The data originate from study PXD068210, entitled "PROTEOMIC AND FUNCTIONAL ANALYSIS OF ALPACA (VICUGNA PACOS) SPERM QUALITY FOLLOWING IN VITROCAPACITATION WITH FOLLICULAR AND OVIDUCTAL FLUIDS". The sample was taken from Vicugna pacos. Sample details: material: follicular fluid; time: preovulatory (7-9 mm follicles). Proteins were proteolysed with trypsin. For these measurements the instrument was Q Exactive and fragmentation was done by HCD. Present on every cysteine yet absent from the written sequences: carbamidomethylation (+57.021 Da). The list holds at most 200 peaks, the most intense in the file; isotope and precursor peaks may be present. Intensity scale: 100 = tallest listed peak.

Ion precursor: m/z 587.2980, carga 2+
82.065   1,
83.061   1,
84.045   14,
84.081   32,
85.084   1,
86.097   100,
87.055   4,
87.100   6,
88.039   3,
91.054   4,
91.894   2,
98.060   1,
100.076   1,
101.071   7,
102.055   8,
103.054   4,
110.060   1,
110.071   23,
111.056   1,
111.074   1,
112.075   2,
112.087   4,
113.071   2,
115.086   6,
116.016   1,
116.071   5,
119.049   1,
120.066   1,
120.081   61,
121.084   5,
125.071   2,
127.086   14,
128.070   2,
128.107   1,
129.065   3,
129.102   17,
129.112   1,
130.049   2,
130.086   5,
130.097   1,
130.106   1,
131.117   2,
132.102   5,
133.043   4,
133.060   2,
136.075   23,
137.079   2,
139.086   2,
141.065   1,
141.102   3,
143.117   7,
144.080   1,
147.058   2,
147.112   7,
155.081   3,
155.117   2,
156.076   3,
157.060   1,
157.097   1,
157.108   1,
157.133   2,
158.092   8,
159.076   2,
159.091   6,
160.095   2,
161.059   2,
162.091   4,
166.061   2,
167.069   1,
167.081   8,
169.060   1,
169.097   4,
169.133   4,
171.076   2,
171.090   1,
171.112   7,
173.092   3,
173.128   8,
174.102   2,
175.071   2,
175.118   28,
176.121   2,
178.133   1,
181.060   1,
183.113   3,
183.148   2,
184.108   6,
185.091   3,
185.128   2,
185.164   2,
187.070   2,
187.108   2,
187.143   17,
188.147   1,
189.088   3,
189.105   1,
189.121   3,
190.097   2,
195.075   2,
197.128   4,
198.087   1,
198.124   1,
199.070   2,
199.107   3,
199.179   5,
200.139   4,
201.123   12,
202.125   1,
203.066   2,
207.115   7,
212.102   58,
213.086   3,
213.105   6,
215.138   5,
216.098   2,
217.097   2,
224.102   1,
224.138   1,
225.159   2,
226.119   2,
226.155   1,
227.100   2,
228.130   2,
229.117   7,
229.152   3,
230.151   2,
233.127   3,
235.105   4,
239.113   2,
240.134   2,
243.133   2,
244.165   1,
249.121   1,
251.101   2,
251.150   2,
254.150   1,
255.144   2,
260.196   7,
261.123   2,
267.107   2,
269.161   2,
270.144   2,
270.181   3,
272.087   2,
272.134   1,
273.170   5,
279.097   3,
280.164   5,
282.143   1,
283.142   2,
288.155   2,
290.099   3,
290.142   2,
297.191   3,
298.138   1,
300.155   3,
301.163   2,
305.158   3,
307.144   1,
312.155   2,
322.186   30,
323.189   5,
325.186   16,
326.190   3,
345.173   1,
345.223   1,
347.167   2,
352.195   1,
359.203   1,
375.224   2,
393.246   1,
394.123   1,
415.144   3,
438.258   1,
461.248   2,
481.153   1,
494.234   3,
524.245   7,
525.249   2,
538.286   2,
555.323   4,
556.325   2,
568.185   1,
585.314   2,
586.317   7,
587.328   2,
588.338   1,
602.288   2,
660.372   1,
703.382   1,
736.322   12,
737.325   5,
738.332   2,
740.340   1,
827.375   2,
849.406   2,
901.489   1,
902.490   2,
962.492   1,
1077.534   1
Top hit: PNIIPDSDFR
Match probability: 98%
Modified residues: none | Monoisotopic mass: 1172.5826 Da | Mass error: -1.0 ppm | Share of listed intensity explained: 43% | Cleavages seen: 6 of 9 | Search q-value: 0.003 | Precursor neutral mass: 1172.581 Da | Termini: one end was not made by the enzyme | Order taken from the database: P1-N2, P5-D6, S7-D8
Fragment assignments: 175.12 (y1), 322.19 (y2), 524.25 (y4), 736.32 (y6), 849.41 (y7), 962.49 (y8), 212.10 (b2), 325.19 (b3), 157.11 (y1-H2O), 158.09 (y1-NH3), 305.16 (y2-NH3), 195.08 (b2-NH3), 184.11 (a2), 297.19 (a3), 175.07 (internal DS-CO), 185.09 (internal PD-CO), 203.07 (internal DS), 213.09 (internal PD), 415.14 (internal PDSD), 86.10 (Imm-L/I), 87.06 (Imm-N), 88.04 (Imm-D), 112.09 (Imm-R-NH3), 120.08 (Imm-F), 129.11 (Imm-R), 87.10 (Imm-L/I isotope), 121.08 (Imm-F isotope), 176.12 (y1 isotope), 213.11 (b2 isotope), 323.19 (y2 isotope), 326.19 (b3 isotope), 525.25 (y4 isotope), 737.33 (y6 isotope), 738.33 (y6 2nd isotope)